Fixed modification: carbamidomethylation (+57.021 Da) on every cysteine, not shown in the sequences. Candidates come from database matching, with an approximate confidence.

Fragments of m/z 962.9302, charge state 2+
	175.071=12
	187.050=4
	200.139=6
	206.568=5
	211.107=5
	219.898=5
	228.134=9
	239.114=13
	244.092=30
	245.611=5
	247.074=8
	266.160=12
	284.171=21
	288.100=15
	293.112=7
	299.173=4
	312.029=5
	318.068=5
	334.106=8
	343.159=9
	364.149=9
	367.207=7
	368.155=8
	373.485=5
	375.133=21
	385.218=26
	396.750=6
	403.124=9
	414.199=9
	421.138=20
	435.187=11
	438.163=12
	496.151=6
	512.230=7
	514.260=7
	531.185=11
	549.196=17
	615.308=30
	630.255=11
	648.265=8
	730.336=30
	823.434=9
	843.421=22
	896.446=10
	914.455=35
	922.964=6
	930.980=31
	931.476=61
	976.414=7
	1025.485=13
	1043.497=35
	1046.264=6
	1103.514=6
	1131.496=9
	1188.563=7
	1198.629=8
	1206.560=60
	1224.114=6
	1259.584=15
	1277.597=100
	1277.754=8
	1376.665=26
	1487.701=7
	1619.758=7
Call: SSMDQVAYEALDTETHK (0.99)
Calculated mass: 1923.8520 Da
Error: -3.2 ppm
Backbone bonds with an ion: 14 of 16
Protein match: Lipid/polyisoprenoid-binding YceI-like domain-containing protein (Fjoh_1781, A5FJ05)
Protein's organism: Flavobacterium johnsoniae
Measured neutral mass: 1923.846 Da
Order taken from the database: H16-K17
Marked peaks:
	175.071=12 [b2]
	187.050=4 [unknown]
	200.139=6 [internal QV-CO]
	206.568=5 [unknown]
	211.107=5 [unknown]
	219.898=5 [unknown]
	228.134=9 [internal QV]
	239.114=13 [internal TH]
	244.092=30 [internal DQ]
	245.611=5 [unknown]
	247.074=8 [internal MD]
	266.160=12 [y2-H2O]
	284.171=21 [y2]
	288.100=15 [b3-H2O]
	293.112=7 [internal YE]
	299.173=4 [internal QVA]
	312.029=5 [unknown]
	318.068=5 [unknown]
	334.106=8 [internal SMD]
	343.159=9 [internal DQV]
	364.149=9 [internal AYE]
	367.207=7 [y3-H2O]
	368.155=8 [internal ETH]
	373.485=5 [unknown]
	375.133=21 [internal MDQ]
	385.218=26 [y3]
	396.750=6 [unknown]
	403.124=9 [b4-H2O]
	414.199=9 [internal DQVA]
	421.138=20 [b4]
	435.187=11 [internal AYEA]
	438.163=12 [unknown]
	496.151=6 [unknown]
	512.230=7 [unknown]
	514.260=7 [y4]
	531.185=11 [b5-H2O]
	549.196=17 [b5]
	615.308=30 [y5]
	630.255=11 [b6-H2O]
	648.265=8 [b6]
	730.336=30 [y6]
	823.434=9 [unknown]
	843.421=22 [y7]
	896.446=10 [y8-H2O]
	914.455=35 [y8]
	922.964=6 [unknown]
	930.980=31 [unknown]
	931.476=61 [unknown]
	976.414=7 [unknown]
	1025.485=13 [y9-H2O]
	1043.497=35 [y9]
	1046.264=6 [unknown]
	1103.514=6 [unknown]
	1131.496=9 [unknown]
	1188.563=7 [unknown]
	1198.629=8 [unknown]
	1206.560=60 [y10]
	1224.114=6 [unknown]
	1259.584=15 [y11-H2O]
	1277.597=100 [y11]
	1277.754=8 [unknown]
	1376.665=26 [y12]
	1487.701=7 [y13-NH3]
	1619.758=7 [y14]

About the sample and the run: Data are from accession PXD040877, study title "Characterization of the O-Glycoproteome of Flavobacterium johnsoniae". Biological source: Flavobacterium johnsoniae UW101. Recorded for this sample: strain: UW101; extract: SDS-PAGE gel bands, trypsin digest. The peptides result from digestion with trypsin. Source instrument: Orbitrap Fusion Lumos.